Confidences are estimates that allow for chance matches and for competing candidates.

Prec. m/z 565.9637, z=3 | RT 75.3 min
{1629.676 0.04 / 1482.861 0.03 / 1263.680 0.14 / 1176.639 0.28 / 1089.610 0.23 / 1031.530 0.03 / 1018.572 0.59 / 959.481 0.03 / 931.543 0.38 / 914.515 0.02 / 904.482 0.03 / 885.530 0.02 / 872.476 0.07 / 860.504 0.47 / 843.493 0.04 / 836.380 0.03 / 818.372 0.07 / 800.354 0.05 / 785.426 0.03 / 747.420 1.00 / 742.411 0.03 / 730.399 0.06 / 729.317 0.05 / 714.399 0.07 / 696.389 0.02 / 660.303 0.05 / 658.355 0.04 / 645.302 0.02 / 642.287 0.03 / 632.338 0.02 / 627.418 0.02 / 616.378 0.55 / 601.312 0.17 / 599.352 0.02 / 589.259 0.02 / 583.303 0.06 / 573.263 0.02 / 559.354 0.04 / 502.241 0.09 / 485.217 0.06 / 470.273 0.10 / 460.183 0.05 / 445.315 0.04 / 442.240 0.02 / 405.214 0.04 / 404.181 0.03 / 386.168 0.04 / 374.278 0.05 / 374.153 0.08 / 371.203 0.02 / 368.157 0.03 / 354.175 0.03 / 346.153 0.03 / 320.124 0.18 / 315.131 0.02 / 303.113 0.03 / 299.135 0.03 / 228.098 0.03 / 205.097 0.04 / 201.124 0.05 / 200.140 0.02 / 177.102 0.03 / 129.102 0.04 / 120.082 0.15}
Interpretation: FGDLSSASAIMGNAKVK (confidence 99%)
Formula: C73H122N20O24S
Mass error: +1.8 ppm
Share of listed intensity explained: 76%
Specificity: one end was not made by the enzyme
Peak identities:
mz,ion
374.278,y3
445.315,y4
559.354,y5
616.378,y6
747.420,y7
860.504,y8
931.543,y9
1018.572,y10
1089.610,y11
1176.639,y12
1263.680,y13
632.338,y13^2
205.097,b2
320.124,b3
836.380,b9
129.102,y1-H2O
599.352,y6-NH3
730.399,y7-NH3
914.515,y9-NH3
589.259,b6-H2O
660.303,b7-H2O
818.372,b9-H2O
177.102,a2
200.140,internal AK
201.124,internal LS
303.113,internal MGN
371.203,internal GNAK
374.153,internal MGNA
120.082,immonium F

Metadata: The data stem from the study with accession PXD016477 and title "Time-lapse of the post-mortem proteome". Sampled organism(s): Mus musculus. This study follows the proteome of the mouse mandible (dentary) through post-mortem time to see which cellular pathways persist or change after death. Dentaries from adult male mice kept at 21 °C after death were collected at 1, 3, 6, 24, 96, 168 and 720 h post-mortem, with three or four dentaries per time point, and compared by label-free spectral counting. Experimental condition: strain: CBB6F1; material: mandible (dentary); genotype: wild type; treatment: post-mortem at 21 °C; time: 24 h post-mortem. The peptides come from proteins digested with trypsin. Instrument: Q Exactive.